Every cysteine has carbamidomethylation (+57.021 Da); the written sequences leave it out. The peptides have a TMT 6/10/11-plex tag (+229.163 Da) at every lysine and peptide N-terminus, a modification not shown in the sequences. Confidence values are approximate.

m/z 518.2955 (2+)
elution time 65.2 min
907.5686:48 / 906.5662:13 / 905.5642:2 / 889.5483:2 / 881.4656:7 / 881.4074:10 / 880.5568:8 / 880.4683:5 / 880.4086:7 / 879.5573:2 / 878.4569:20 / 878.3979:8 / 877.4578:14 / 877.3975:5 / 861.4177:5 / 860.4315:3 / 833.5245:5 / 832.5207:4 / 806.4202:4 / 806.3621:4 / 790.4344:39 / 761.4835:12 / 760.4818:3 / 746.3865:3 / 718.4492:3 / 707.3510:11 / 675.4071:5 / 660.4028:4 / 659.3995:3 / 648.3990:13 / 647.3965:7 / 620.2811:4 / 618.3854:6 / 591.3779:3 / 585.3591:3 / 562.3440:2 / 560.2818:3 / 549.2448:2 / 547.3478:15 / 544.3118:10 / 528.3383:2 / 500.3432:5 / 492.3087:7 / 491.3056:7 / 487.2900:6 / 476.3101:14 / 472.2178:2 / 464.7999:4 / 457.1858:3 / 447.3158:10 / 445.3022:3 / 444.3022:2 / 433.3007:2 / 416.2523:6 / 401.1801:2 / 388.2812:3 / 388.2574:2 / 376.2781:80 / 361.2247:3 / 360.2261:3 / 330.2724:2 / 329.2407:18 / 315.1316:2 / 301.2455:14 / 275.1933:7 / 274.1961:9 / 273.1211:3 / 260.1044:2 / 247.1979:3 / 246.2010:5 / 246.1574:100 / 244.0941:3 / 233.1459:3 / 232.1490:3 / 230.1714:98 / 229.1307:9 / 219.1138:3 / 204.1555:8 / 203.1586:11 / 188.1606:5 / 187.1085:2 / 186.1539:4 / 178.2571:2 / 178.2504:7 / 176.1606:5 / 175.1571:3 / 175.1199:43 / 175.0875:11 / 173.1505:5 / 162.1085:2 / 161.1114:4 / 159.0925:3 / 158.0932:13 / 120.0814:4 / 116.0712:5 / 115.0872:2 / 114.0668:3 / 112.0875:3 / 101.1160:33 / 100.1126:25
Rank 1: VFAAGDAR (prob. 99%)
Modifications: only the fixed ones
Calculated mass: 1034.5712 Da
Matched intensity: 41%
Cleavages seen: 7 of 7
Species: Desulfitobacterium hafniense
Order not shown by the fragments: none
Peak annotations: y1 (175.1199); y2 (246.1574); y6 (560.2818); y7 (707.3510); b1 (329.2407); b2 (476.3101); b3 (547.3478); b4 (618.3854); b5 (675.4071); b6 (790.4344); y1-17 (158.0932); y2-17 (229.1307); y4-17 (401.1801); y5-17 (472.2178); a1 (301.2455); int. AGD (244.0941); int. AAGD (315.1316); R-17 immonium (112.0875); F immonium (120.0814); cleaved tag (230.1714)

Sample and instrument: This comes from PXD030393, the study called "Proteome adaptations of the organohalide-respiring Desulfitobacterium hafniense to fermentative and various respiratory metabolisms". The sample under study is from Desulfitobacterium hafniense DCB-2. Enzyme used for proteolysis: trypsin. Instrument: Orbitrap Fusion Lumos; fragmentation: HCD.